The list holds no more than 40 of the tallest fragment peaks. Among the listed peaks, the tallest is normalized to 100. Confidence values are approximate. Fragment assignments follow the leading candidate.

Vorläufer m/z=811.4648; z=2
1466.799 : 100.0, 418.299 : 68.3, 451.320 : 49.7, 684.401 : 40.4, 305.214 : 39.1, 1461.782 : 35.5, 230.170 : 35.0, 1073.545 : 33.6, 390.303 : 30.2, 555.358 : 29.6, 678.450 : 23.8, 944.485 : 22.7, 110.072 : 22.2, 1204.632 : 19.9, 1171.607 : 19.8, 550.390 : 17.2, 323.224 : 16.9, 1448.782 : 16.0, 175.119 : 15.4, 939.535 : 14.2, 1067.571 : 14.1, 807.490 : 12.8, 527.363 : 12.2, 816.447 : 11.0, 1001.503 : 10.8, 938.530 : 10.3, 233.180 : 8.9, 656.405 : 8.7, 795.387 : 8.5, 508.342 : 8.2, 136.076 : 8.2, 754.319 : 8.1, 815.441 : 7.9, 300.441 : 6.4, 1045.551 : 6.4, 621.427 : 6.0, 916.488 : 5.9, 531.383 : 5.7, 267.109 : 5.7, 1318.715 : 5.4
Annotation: y1 +K(+304.21) at 451.320, y2 +V at 550.390, y3 +A at 621.427, y4 +G at 678.450, y5 +E at 807.490, y6 +M at 938.530, y7 +E at 1067.571, y8 +H at 1204.632, b1 +(+304.21)-L at 418.299, b2 +H at 555.358, b3 +E at 684.401, b4 +M at 815.441, b5 +E at 944.485, b6 +G at 1001.503, b8 +AV at 1171.607, a1 at 390.303, a2 at 527.363, a3 at 656.405, a5 at 916.488, int(HE) at 267.109, imm. H at 110.072, tag ion at 305.214
Top hit: (+304.21)-LHEMEGAVK(+304.21)
Conf.: 99%
PTMs: a TMTpro tag on the N-terminus and a TMTpro tag on K9
Formula: C59[13C]14H122N14[15N]4O20S
Calculated monoisotopic mass: 1620.9155 Da
Precursor mass error: -0.3 ppm
Cleavages seen: 8 of 8
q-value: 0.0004
Protein: Myosin-11 (MYH11, P35749)
Residues: 1801-1809
Taxon: Homo sapiens
Measured neutral mass: 1620.915 Da
Order not shown by the fragments: none

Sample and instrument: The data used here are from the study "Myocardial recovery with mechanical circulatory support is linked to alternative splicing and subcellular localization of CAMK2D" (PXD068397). The sample comes from Homo sapiens. The proteins underwent trypsin digestion. Instrument used: Q Exactive HF-X. Charge deconvolution was applied to those fragments whose charge was readable.